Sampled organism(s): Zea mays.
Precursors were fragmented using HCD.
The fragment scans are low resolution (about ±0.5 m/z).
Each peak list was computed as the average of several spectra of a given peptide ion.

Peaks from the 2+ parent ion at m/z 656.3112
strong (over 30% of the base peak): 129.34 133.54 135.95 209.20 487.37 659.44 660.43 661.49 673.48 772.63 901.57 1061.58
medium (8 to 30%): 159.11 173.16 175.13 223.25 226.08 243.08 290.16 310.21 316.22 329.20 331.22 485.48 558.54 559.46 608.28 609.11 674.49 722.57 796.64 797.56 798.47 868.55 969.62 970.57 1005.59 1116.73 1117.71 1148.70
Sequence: YSC(+57.02)EVWGVGVR
Certainty: 99%
Close rivals: none
Modified residues: carbamidomethylation on C3 | Molecular formula: C58H86N16O17S | Intensity explained: 34% | Stretches of unproven order: G7-V8, G9-V10
Peak annotations: y1 175.13; y3 331.22; y5 487.37; y6 673.48; y7 772.63; y8 901.57; y9 1061.58; y10 1148.70; a2 223.25; W immonium 159.11; y6 M+1 674.49